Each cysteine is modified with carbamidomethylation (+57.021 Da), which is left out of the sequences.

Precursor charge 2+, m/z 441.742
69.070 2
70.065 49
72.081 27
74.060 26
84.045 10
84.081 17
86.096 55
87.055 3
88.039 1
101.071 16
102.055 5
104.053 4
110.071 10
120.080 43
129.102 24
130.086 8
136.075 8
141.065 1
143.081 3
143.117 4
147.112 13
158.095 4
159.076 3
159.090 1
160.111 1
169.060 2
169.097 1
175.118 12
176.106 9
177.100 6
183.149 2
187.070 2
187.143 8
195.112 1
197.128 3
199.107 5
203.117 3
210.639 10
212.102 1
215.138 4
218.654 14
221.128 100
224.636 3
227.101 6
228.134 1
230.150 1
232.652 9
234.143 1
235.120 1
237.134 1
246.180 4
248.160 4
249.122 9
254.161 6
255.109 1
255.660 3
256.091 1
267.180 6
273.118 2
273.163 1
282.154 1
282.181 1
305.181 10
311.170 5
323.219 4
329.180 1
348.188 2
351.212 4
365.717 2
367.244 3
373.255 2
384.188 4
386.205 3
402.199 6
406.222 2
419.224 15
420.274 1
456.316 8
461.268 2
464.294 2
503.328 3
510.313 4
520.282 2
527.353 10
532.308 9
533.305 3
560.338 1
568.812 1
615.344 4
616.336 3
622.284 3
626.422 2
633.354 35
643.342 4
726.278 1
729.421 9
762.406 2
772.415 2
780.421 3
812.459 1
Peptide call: TFTLNGTK with an M+1 precursor (90%); alternatively TFLVAM(+15.99)GK (5%)
The evidence is split between these peptides.
Mods: none
Elemental formula: C39H64N10O13
Monoisotopic mass: 880.4654 Da
Matched intensity: 54%
Observed mass: 881.469 Da (M+1 peak)
Stretches of unproven order: none
Peak assignments under the best match:
74.060 → a1
84.081 → K-NH3 immonium
86.096 → L/I immonium
87.055 → N immonium
120.080 → F immonium
129.102 → y1-H2O
130.086 → y1-NH3
141.065 → int GT-H2O
147.112 → y1
159.076 → int GT
187.143 → int TL-CO
197.128 → int TL-H2O
215.138 → int TL
221.128 → a2
228.134 → int LN
230.150 → y2-H2O
248.160 → y2
249.122 → b2
255.109 → int NGT-H2O
273.118 → int NGT
305.181 → y3
311.170 → int TLN-H2O
329.180 → int TLN
386.205 → int TLNG
402.199 → y4-NH3
419.224 → y4
532.308 → y5
615.344 → y6-H2O
633.354 → y6
762.406 → y7-H2O
780.421 → y7

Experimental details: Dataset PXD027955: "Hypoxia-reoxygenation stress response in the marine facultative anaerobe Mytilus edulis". Origin (species): Mytilus edulis. The protein sample was treated with trypsin for digestion. The measurements were made on Q Exactive.